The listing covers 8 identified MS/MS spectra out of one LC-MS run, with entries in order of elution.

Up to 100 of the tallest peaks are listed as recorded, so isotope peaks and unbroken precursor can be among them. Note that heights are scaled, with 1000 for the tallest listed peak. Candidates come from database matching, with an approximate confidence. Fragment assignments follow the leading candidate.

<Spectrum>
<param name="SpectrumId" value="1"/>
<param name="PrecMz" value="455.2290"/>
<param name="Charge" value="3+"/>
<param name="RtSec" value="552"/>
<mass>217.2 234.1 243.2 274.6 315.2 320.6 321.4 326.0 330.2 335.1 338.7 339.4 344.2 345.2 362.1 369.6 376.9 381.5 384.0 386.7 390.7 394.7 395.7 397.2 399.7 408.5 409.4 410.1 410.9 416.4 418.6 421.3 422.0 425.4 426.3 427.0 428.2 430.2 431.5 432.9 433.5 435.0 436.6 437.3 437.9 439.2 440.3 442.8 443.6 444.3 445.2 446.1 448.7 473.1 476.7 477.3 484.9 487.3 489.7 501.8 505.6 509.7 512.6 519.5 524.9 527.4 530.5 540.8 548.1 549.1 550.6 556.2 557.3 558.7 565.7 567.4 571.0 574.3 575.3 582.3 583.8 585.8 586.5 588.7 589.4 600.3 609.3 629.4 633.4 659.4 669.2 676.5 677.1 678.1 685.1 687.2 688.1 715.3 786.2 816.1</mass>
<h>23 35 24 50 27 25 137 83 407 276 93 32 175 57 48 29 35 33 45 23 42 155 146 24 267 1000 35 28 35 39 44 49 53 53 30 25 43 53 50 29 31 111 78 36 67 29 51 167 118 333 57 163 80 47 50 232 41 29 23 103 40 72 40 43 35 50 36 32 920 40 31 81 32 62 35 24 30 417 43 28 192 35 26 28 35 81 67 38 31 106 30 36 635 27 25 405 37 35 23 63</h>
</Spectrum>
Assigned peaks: 408.5 = b8^2 | 548.1 = y5 | 677.1 = y6 | 574.3 = y11^2 or b6 | 330.2 = y6-H2O^2 | 687.2 = b7 | 444.3 = b9^2 | 335.1 = b7-H2O^2 | 399.7 = b8-H2O^2 | 477.3 = y4 | 344.2 = b7^2 or y3-H2O | 446.1 = y8^2 | 501.8 = b10^2 | 556.2 = b6-H2O | 600.3 = b12-H2O^2 | 362.1 = y3 | 549.1 = y5 iso1 | 688.1 = b7 iso1 | 234.1 = y2 | 557.3 = b6-H2O iso1 | 678.1 = y6 iso1
Putative peptide: TDKGATLEADQSK [near certain]

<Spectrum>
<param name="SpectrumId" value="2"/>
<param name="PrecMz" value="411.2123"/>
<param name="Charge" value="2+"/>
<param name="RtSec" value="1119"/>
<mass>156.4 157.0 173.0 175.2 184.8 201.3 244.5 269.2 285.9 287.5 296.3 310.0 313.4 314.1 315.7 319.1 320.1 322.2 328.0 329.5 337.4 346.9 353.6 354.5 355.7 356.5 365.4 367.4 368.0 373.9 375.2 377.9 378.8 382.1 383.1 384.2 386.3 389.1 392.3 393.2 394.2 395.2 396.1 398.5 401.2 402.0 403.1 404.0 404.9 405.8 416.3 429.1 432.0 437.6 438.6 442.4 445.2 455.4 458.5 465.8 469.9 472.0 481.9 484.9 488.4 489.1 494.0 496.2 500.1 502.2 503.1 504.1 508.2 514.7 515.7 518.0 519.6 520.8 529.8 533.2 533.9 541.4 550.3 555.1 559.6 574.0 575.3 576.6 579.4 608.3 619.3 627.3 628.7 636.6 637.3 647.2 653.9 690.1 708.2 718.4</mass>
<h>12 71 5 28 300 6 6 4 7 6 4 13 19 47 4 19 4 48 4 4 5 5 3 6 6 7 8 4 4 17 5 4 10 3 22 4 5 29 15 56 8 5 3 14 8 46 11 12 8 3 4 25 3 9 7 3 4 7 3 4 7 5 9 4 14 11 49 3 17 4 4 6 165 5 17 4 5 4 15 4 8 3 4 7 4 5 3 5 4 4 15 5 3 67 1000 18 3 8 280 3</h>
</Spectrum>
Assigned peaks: 637.3 = y5 | 184.8 = b2 | 708.2 = y6 | 508.2 = y4 | 393.2 = y3 | 322.2 = y2 | 314.1 = b3 | 175.2 = y1 | 429.1 = b4 | 394.2 = y3 iso1
Putative peptide: IAEDAFR [near certain]

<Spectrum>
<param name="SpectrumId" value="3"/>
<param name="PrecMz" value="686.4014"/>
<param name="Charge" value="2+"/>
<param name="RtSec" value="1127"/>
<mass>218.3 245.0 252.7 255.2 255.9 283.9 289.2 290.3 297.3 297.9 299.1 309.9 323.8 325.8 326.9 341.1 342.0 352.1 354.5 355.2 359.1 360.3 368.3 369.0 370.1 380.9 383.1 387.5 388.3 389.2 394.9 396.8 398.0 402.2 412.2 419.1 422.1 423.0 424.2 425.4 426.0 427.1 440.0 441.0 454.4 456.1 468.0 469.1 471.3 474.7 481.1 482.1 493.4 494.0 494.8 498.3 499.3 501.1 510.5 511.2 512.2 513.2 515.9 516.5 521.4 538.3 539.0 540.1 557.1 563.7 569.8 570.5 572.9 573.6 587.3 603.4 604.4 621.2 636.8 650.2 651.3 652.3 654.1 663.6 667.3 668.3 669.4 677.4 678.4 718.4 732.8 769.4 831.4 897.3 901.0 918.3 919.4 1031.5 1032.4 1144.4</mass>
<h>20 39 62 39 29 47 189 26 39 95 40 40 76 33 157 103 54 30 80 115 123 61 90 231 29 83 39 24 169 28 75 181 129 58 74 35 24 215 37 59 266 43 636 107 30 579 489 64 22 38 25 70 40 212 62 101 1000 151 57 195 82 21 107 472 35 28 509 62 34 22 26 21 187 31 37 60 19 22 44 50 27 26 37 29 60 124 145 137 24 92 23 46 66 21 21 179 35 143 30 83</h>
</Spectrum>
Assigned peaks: 516.5 = y9^2 | 572.9 = y10^2 | 918.3 = y8 | 1031.5 = y9 | 677.4 = prec-H2O^2 | 341.1 = b3 | 718.4 = y6 | 831.4 = y7 | 603.4 = y5 | 769.4 = b7 | 919.4 = y8 iso1 | 1032.4 = y9 iso1 | 454.4 = b4 | 604.4 = y5 iso1
Putative peptide: VKILSIDKENGR [near certain]

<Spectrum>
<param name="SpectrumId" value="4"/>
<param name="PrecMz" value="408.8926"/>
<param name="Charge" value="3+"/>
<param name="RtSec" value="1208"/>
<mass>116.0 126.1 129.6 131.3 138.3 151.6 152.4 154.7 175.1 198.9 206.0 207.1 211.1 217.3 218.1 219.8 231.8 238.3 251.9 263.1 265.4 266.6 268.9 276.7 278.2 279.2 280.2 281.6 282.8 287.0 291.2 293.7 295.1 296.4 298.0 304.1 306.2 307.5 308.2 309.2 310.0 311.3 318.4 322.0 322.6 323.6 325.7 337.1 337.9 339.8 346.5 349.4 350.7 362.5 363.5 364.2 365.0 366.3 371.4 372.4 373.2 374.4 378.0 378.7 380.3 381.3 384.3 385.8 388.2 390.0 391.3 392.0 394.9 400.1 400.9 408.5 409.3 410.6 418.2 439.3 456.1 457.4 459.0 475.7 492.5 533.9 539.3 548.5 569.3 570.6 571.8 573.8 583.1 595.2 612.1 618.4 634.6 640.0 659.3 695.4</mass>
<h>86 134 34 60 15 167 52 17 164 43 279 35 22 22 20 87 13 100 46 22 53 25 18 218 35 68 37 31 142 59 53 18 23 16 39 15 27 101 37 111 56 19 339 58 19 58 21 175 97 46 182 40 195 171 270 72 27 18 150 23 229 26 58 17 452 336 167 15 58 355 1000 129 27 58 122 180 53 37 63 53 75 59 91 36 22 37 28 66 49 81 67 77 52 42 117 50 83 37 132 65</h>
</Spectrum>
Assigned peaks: 276.7 = y4^2 | 337.1 = b7^2 | 175.1 = y1 | 388.2 = b4
Putative peptide: KSDGATLYITR [very likely]

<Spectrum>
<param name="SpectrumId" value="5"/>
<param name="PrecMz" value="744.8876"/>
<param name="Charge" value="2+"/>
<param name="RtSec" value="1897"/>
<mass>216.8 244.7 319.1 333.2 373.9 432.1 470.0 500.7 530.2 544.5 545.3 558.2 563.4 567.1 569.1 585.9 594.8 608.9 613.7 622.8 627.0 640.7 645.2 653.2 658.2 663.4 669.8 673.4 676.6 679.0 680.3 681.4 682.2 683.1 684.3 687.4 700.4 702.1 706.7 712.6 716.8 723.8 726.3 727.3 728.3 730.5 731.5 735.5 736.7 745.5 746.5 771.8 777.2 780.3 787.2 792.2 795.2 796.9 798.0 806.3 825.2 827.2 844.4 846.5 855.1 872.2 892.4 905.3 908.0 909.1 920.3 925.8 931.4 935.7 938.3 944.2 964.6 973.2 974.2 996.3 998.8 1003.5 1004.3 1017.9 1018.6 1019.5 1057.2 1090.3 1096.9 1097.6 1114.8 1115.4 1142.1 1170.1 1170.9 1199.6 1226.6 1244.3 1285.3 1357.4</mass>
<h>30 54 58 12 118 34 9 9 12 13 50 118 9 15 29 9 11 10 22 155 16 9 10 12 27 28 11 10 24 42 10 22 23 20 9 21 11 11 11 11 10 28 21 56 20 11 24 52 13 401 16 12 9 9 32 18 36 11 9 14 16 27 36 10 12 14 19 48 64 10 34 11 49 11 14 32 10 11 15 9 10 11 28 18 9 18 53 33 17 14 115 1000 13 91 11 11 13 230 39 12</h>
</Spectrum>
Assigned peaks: 1115.4 = y11 | 1244.3 = y12 | 622.8 = y12^2 | 558.2 = b5 or y11^2 | 373.9 = b3 | 1170.1 = b11 | 319.1 = y3 | 1057.2 = b10 | 545.3 = y5 | 931.4 = y9 | 1285.3 = b12 | 844.4 = y8 | 432.1 = y4 | 944.2 = b9 | 787.2 = y7 | 216.8 = a2 | 827.2 = y8-NH3 | 658.2 = y6
Putative peptide: MIEPSSGEILIDGK [near certain]

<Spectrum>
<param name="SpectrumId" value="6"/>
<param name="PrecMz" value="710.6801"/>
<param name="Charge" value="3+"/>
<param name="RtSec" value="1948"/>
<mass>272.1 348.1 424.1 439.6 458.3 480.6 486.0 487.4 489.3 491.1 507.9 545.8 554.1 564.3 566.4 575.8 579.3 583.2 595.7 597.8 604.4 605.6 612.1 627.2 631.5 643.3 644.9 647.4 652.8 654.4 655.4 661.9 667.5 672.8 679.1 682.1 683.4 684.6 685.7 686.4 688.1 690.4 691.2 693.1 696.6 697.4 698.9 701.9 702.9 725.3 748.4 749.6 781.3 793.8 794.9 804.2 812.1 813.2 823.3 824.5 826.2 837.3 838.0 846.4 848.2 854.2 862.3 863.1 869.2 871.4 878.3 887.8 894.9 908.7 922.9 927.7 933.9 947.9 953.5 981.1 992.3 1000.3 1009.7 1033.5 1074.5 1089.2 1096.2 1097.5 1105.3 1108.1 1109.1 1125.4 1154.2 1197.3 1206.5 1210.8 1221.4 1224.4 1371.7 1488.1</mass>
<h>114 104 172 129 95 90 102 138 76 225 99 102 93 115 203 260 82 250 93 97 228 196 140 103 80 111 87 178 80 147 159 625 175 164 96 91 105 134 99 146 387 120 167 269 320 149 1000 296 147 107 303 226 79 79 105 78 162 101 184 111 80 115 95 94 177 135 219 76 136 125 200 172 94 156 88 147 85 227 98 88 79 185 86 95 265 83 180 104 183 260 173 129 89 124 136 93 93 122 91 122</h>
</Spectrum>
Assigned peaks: 862.3 = b8 | 878.3 = b16^2 | 655.4 = b12^2 | 1197.3 = y10 | 992.3 = b18^2 | 804.2 = y7-NH3
Putative peptide: ASQKGYLNATDC(+57.02)ADFLVEK [very likely]

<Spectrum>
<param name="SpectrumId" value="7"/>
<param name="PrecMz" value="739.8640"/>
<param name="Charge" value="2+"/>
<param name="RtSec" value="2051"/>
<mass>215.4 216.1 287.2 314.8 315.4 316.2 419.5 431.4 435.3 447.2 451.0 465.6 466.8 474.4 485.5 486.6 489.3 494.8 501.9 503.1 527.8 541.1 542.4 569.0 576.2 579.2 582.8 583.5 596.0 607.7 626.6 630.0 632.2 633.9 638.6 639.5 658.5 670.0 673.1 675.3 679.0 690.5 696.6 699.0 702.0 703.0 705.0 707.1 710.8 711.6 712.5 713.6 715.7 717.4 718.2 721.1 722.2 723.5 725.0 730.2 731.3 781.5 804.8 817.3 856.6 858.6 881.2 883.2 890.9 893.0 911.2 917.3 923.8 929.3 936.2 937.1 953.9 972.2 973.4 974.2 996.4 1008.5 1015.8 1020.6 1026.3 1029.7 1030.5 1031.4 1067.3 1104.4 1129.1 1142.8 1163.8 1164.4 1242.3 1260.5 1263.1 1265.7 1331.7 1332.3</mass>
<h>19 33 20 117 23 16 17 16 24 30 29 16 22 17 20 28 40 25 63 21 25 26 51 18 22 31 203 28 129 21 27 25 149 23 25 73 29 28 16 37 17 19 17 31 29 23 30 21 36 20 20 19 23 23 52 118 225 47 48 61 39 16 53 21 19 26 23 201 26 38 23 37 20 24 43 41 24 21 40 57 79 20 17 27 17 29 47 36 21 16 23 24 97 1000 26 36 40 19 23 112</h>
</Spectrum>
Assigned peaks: 1164.4 = y11 | 582.8 = y11^2 | 883.2 = y8 | 632.2 = y12^2 | 596.0 = b6 | 314.8 = b3 | 1332.3 = b13 | 718.2 = y7-H2O | 216.1 = b2 | 576.2 = y6 | 972.2 = b9-H2O | 1067.3 = y10
Putative peptide: TNVPAIFC(+57.02)SGGPMK [near certain]

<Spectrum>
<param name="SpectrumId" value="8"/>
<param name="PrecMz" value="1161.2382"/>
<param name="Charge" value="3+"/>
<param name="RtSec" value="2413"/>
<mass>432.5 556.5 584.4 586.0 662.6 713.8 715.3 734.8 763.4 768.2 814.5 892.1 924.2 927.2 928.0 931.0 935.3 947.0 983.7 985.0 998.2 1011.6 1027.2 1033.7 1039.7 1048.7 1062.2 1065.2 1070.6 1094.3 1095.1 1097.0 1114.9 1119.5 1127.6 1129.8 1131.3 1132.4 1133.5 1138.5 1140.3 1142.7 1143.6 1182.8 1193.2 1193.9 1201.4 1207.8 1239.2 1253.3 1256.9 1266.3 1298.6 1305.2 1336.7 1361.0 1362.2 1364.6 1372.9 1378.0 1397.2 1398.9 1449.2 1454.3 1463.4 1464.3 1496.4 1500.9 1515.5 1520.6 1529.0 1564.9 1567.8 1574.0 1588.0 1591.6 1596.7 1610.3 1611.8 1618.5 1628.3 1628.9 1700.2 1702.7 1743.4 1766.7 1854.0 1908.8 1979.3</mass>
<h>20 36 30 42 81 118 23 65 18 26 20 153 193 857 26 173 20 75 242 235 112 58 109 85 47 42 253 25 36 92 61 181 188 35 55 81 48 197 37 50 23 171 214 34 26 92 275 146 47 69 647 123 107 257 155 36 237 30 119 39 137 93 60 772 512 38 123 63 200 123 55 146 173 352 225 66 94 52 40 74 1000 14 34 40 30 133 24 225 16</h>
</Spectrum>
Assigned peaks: 927.2 = y17^2 | 1454.3 = b28-H2O^2 | 1463.4 = b28^2 | 1062.2 = b10 | 983.7 = y18^2 | 1515.5 = b15 | 1114.9 = b21^2 | 1520.6 = b29^2 | 1372.9 = y26^2 | 1298.6 = b25-H2O^2 | 1253.3 = y12 | 1138.5 = y11 | 1119.5 = b11
Putative peptide: VFDGM(+15.99)GNPIDGGPEIIPEM(+15.99)NLDVNGQAINPVAR [very likely]

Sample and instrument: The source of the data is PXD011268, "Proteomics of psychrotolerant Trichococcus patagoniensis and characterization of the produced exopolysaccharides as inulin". The sample originates from Trichococcus patagoniensis. Sample details: strain: DSM 18806T; material: cells; treatment: growth at 30 °C; extract: French press lysate, in-gel tryptic digest; fraction: gel slice b. Digestion protease: trypsin. Mass spectrometer: LTQ Orbitrap. Fragmentation method: CID. MS2 resolution: low (0.5 m/z tolerance).